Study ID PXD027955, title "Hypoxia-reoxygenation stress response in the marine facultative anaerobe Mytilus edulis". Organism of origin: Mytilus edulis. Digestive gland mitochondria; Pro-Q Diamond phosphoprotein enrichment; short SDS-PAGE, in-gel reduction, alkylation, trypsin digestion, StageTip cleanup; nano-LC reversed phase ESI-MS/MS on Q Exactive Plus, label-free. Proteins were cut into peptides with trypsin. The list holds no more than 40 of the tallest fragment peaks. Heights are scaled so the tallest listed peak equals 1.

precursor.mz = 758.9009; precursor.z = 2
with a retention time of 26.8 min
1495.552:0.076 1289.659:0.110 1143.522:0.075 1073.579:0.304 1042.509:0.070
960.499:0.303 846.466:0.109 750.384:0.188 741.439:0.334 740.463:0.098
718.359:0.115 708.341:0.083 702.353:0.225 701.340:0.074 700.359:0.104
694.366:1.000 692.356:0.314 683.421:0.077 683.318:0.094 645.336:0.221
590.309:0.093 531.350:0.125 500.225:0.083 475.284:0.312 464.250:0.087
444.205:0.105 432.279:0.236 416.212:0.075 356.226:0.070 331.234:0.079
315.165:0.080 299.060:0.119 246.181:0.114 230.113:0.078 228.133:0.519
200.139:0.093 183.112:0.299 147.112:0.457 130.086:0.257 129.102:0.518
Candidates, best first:
  LNSELNKQDTQVK: 0.99
Formula: C63H109N19O24
Calculated mass: 1515.7893 Da
Precursor error: -1.3 ppm
Intensity explained: 60%
Bond coverage: 11 of 12
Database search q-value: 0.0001
Observed mass: 1515.787 Da
Order not shown by the fragments: T10-Q11
Fragment ions:
1495.552:0.076 [none] 1289.659:0.110 [y11] 1143.522:0.075 [none] 1073.579:0.304 [y9] 1042.509:0.070 [b9]
960.499:0.303 [y8] 846.466:0.109 [y7] 750.384:0.188 [parent-NH3++] 741.439:0.334 [none] 740.463:0.098 [none]
718.359:0.115 [y6] 708.341:0.083 [none] 702.353:0.225 [y12++] 701.340:0.074 [y6-NH3] 700.359:0.104 [y6-H2O]
694.366:1.000 [none] 692.356:0.314 [none] 683.421:0.077 [none] 683.318:0.094 [none] 645.336:0.221 [y11++]
590.309:0.093 [y5] 531.350:0.125 [none] 500.225:0.083 [none] 475.284:0.312 [y4] 464.250:0.087 [b8++]
444.205:0.105 [b4] 432.279:0.236 [none] 416.212:0.075 [a4] 356.226:0.070 [y3-H2O] 331.234:0.079 [none]
315.165:0.080 [b3] 299.060:0.119 [none] 246.181:0.114 [y2] 230.113:0.078 [int. TQ] 228.133:0.519 [b2]
200.139:0.093 [a2] 183.112:0.299 [none] 147.112:0.457 [y1] 130.086:0.257 [y1-NH3] 129.102:0.518 [y1-H2O]